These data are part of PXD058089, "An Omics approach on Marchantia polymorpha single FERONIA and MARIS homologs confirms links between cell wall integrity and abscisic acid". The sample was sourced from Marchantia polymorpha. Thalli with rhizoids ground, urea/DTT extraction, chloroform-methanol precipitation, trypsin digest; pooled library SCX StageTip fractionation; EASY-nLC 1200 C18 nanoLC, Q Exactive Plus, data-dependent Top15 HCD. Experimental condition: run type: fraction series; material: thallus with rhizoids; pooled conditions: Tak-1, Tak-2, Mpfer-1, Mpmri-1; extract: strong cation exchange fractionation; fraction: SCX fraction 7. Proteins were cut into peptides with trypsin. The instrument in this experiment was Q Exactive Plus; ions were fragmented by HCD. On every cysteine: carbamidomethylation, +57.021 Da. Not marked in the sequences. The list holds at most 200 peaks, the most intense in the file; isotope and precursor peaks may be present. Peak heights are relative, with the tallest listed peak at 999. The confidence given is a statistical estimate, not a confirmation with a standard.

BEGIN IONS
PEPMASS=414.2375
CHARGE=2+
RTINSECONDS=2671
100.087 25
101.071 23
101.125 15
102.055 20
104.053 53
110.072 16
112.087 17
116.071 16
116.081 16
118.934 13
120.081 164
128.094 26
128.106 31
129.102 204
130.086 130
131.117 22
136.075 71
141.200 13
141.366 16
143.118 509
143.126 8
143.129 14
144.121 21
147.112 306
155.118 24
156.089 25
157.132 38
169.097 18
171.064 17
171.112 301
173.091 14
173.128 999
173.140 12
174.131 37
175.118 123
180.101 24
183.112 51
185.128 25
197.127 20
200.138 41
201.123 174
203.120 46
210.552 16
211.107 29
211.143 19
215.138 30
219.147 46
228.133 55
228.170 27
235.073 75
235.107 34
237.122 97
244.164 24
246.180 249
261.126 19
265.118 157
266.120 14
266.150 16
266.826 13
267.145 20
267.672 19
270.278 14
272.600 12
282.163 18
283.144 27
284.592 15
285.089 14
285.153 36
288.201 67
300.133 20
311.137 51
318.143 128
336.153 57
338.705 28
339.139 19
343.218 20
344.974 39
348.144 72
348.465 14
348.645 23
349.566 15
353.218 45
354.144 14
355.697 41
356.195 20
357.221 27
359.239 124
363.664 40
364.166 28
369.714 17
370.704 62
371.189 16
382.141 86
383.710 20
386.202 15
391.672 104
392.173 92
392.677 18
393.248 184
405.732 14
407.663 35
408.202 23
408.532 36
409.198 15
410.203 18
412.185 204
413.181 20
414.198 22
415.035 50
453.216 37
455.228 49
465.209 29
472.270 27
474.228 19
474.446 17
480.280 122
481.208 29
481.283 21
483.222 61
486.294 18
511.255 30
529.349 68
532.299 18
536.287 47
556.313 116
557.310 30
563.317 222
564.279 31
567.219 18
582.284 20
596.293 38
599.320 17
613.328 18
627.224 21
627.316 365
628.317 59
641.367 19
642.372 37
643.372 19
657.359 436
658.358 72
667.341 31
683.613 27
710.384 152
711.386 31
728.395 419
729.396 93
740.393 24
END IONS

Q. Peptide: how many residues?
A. Number of residues: 7.

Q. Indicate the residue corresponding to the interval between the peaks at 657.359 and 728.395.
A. Observed difference: 71.036. Matching residue: alanine (A). Residue mass: 71.037.

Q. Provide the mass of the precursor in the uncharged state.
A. Neutral mass = 2 × (m/z − 1.00728) = 826.460 Da.

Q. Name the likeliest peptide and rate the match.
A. {"VATYFVK": "confident, 99%"}

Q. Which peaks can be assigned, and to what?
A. Imm-F = 120.081, y1-18 = 129.102, y1-17 = 130.086, Imm-Y = 136.075, a2 = 143.118, a2 isotope = 144.121, y1 = 147.112, b2 = 171.112, y2-18 = 228.170, a3 = 244.164, y2 = 246.180, internal ATY-18 = 318.143, internal ATY = 336.153, y6-18^2 = 355.697, y6-18^2 isotope = 356.195, y3 = 393.248, internal YFV = 410.203, internal TYF = 412.185, internal ATYF = 483.222, internal TYFV = 511.255, y4 = 556.313, y4 isotope = 557.310, b5-18 = 564.279, b5 = 582.284, y5 = 657.359, y5 isotope = 658.358, y6-18 = 710.384, y6-18 isotope = 711.386, y6 = 728.395, y6 isotope = 729.396